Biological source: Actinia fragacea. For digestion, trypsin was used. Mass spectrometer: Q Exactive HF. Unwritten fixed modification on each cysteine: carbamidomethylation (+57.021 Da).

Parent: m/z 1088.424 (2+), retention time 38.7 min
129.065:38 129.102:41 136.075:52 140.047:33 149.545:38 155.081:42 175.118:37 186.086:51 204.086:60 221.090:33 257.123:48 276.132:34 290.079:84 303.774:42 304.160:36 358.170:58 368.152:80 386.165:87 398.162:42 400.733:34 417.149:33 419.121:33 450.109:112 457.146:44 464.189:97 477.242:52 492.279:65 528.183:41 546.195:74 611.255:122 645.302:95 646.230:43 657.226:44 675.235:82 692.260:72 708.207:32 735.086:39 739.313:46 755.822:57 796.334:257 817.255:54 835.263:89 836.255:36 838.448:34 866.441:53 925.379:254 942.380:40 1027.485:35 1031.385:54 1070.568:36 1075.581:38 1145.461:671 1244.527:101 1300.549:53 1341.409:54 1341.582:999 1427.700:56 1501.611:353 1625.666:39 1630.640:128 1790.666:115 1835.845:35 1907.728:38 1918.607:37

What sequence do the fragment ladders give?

From precursor m/z 1088.424 and charge 2+, the neutral mass comes to 2174.833 Da.

y series, reading in from the C-terminus, initial value water plus a proton (19.018):
y1 175.118: +156.100 = R
y2 304.160: +129.042 = E
y3 464.189: +160.029 = C(+57.02)
y4 611.255: +147.066 = F
y5 739.313: +128.058 = Q
y6 796.334: +57.021 = G
y7 925.379: +129.045 = E
y9 1145.461: +220.082 = a gap that may be G + Y (this step gives no order)
y10 1244.527: +99.066 = V
y11 1341.582: +97.055 = P
y12 1501.611: +160.029 = C(+57.02)
y13 1630.640: +129.029 = E
y14 1790.666: +160.026 = C(+57.02)
Final y -> MH+: 385.17 = residues not identified by this step

The b-ion series, read from the N-terminus, with a start of 1.007 (one proton):
b ion 129.065: +128.058 = a gap that may be Q, or A + G (this step gives no order)
b ion 186.086: +57.021 = G
b ion 257.123: +71.037 = A
b ion 386.165: +129.042 = E
b ion 546.195: +160.030 = C(+57.02)
b ion 675.235: +129.040 = E
b ion 835.263: +160.028 = C(+57.02)
b ion 1031.385: +196.122 = a gap that may be P + V (this step gives no order)

So far the sequence reads <gap 128.058>GAECECPV<gap 220.082>EGQFCER, with masses in place of the unread parts.

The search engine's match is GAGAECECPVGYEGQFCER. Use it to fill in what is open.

- GA: calculated 128.059, observed 128.058
- GY: calculated 220.085, observed 220.082
Total: 2174.846 Da calculated, 2174.833 Da from the precursor.

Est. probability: 90%
Explained peaks: 1341.58 y11; 1145.46 y9; 1501.61 y12; 796.33 y6; 925.38 y7; 1630.64 y13; 611.26 y4; 1790.67 y14; 450.11 int. CEC; 1244.53 y10; 464.19 y3; 835.26 b8; 386.17 b5; 290.08 int. EC; 675.24 b7; 368.15 b5-H2O; 546.20 b6; 358.17 a5; 817.26 b8-H2O; 1031.39 b10; 136.08 imm. Y; 186.09 b3; 257.12 b4; 739.31 y5; 657.23 b7-H2O; 528.18 b6-H2O; 129.07 b2; 175.12 y1; 304.16 y2; 276.13 int. QF; 221.09 int. GY; 419.12 int. ECE